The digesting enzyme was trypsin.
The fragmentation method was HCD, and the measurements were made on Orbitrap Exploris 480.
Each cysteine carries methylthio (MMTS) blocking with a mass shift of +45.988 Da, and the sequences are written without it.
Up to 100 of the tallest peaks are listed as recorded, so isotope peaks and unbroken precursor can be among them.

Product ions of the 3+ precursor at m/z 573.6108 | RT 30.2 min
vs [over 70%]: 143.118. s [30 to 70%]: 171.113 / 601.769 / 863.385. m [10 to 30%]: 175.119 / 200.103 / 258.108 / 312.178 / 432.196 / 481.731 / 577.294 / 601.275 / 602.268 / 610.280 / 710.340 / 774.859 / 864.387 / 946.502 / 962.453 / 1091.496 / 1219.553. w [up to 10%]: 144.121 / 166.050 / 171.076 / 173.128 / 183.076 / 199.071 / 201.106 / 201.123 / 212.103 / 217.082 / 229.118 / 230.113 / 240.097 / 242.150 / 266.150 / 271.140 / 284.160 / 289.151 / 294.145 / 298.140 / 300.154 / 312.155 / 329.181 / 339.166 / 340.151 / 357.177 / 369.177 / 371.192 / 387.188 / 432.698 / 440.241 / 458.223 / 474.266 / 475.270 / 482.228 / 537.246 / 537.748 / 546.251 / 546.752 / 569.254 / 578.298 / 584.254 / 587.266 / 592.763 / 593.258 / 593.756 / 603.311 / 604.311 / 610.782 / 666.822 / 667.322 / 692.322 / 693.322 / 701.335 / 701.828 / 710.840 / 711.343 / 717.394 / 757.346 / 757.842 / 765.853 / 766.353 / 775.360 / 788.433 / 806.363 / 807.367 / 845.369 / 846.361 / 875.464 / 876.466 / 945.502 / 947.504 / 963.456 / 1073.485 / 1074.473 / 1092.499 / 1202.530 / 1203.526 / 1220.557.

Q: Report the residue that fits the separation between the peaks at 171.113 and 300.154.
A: The interval measures 129.041 and matches glutamate (E), residue mass 129.043.

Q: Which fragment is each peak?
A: y1 +R = 175.119, y2 +H = 312.178, y4 +HQ = 577.294, y4 2+ = 289.151, y5 +D = 692.322, y6 +N = 806.363, y7 +G = 863.385, y7 2+ = 432.196, y8 +V = 962.453, y8 2+ = 481.731, y9 +E = 1091.496, y9 2+ = 546.251, y10 +Q = 1219.553, y10 2+ = 610.280, y11 2+ +I = 666.822, y12 2+ +S = 710.340, y13 2+ +E = 774.859, b2 +AV = 171.113, b3 +E = 300.154, b4 +S = 387.188, y7-H2O = 845.369, y7-NH3 = 846.361, y9-H2O = 1073.485, y9-NH3 = 1074.473, y9-H2O 2+ = 537.246, y10-NH3 = 1202.530, y10-H2O 2+ = 601.275, y10-NH3 2+ = 601.769, y12-H2O 2+ = 701.335, y12-NH3 2+ = 701.828, y13-H2O 2+ = 765.853, y13-NH3 2+ = 766.353, b4-H2O = 369.177, a2 = 143.118, int SI-CO = 173.128, int ES-H2O = 199.071, int SI = 201.123, int ES = 217.082, int VE = 229.118, int QE-CO = 230.113, int QE-H2O = 240.097, int IQ = 242.150, int QE = 258.108, int SIQ = 329.181, int QEV-H2O = 339.166, int QEV = 357.177, int IQE = 371.192, int ESIQ = 458.223, a2 iso1 = 144.121, y7 2+ iso1 = 432.698, y8 2+ iso1 = 482.228, y9-H2O 2+ iso1 = 537.748, y9 2+ iso1 = 546.752, y4 iso1 = 578.298, y10-NH3 2+ iso1 = 602.268, y10 2+ iso1 = 610.782, y11 2+ iso1 = 667.322, y5 iso1 = 693.322, y12 2+ iso1 = 710.840, y12 2+ iso2 = 711.343, y13 2+ iso1 = 775.360, y6 iso1 = 807.367, y7 iso1 = 864.387, y8 iso1 = 963.456, y9 iso1 = 1092.499, y10-NH3 iso1 = 1203.526, y10 iso1 = 1220.557

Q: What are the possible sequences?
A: AVESIQEVGNDHQHR 99%
Likely also present: AQASALEANAAK, charge 2, m/z 572.80; its peaks: b2 = 200.103, b3 = 271.140, y5 = 474.266, y6 = 603.311, y10 = 945.502